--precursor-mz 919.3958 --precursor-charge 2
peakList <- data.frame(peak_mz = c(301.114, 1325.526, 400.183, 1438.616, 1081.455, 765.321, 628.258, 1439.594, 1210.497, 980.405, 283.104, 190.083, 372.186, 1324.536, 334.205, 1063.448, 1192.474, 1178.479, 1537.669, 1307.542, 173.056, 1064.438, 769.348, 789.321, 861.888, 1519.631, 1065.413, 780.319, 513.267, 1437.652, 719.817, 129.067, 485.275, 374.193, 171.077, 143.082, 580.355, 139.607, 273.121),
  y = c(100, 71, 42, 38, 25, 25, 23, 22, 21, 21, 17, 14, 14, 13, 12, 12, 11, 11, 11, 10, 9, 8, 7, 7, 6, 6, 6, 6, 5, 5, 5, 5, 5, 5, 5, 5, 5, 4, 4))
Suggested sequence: DGQVIN(+0.98)ETSQHHDDLE
Confidence: 99%
Formula: C74H112N22O33
Calculated monoisotopic mass: 1836.7762 Da
Precursor error: +0.5 ppm
Matched intensity: 80%
Cleavages seen: 11 of 15
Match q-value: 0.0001
Protein's organism: Homo sapiens
Assignments:
628.258 y5
765.321 y6
980.405 y8
1081.455 y9
1210.497 y10
1325.526 y11
1438.616 y12
719.817 y12^2
1537.669 y13
769.348 y13^2
861.888 y15^2
173.056 b2
301.114 b3
400.183 b4
513.267 b5
789.321 b14^2
1063.448 y9-18
1064.438 y9-17
1192.474 y10-18
283.104 b3-18
780.319 b14-18^2
273.121 a3
372.186 a4
485.275 a5

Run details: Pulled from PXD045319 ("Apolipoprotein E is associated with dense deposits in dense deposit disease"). Taxonomy: Homo sapiens. The protease here was trypsin.